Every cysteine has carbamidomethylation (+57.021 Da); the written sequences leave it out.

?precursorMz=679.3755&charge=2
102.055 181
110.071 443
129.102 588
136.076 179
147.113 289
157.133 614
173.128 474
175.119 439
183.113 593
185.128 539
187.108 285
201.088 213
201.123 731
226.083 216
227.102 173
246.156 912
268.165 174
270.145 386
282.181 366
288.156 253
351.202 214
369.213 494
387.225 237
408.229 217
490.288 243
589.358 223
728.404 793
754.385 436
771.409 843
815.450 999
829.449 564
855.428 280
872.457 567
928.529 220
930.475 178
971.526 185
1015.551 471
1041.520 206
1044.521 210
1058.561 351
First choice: VTVSVTPAK(carb)ADAR (0.90)
Theoretical neutral mass: 1356.7361 Da | Intensity explained: 49% | Cleavages seen: 7 of 12 | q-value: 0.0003 | Protein: Dolichyl-diphosphooligosaccharide--protein glycosyltransferase subunit 2 (DPMN_069810, A0A9D3YZQ2) | Protein positions: 347-359 | Order not shown by the fragments: V1-T2, P7-D11
Assigned peaks: y_1 (175.119) | y_2 (246.156) | y_7 (771.409) | y_8 (872.457) | y_9 (971.526) | y_10 (1058.561) | b_2 (201.123) | b_4 (387.225) | y_7-NH3 (754.385) | y_8-NH3 (855.428) | b_2-H2O (183.113) | b_3-H2O (282.181) | b_4-H2O (369.213) | a_2 (173.128) | internal-VS (187.108) | internal-TPA (270.145) | internal-TVS (288.156)

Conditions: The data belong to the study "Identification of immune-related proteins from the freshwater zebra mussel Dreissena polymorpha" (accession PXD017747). The origin of the sample is Dreissena polymorpha. enzyme=trypsin. The measurements were made on Q Exactive HF.